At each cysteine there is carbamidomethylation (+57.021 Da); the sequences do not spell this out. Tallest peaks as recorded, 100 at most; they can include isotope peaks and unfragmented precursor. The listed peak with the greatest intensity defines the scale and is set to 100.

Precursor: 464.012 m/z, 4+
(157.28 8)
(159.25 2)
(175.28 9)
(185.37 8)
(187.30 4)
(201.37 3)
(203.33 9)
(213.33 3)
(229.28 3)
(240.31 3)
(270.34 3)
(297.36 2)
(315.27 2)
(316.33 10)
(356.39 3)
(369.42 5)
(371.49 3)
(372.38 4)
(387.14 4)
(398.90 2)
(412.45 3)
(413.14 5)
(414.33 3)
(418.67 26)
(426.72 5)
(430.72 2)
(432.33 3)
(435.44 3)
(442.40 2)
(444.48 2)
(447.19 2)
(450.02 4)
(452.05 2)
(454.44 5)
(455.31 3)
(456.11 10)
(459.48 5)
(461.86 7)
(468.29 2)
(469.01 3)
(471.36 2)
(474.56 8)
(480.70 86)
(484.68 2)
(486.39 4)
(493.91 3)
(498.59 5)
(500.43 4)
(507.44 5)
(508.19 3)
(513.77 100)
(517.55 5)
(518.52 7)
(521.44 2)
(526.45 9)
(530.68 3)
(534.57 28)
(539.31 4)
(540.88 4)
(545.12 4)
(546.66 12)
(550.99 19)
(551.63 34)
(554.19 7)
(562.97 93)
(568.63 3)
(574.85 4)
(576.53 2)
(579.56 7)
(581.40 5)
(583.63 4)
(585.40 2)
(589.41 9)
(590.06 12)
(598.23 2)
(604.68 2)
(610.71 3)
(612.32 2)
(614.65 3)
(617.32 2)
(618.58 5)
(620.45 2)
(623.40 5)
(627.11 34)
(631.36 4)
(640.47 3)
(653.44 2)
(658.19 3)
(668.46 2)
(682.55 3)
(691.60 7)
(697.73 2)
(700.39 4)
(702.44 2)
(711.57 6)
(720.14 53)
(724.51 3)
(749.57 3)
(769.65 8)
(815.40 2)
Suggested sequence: SDLVGEKGPTQTPVRLR (prob. 99%)
Calculated mass: 1852.0167 Da | Matched intensity: 56% | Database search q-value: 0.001 | Source protein: SURF1-like protein (SURF1, A0A6J0TUF1) | Taxon: Pogona vitticeps | Observed mass: 1852.019 Da
Marked peaks:
- y14^3, 513.77
- y10^2, 562.97
- y13^3, 480.70
- y13^2, 720.14
- y11^2, 627.11
- y9^2, 534.57
- y11^3, 418.67
- b3, 316.33
- b2, 203.33
- y1, 175.28
- y4-17, 526.45
- y1-18, 157.28
- y14^2, 769.65
- y5, 640.47

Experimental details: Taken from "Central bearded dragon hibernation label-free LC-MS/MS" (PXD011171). Species of origin: Pogona vitticeps. The digestion used trypsin. Analysis was carried out on Orbitrap Fusion Lumos. Fragment m/z values are accurate only to about 0.5.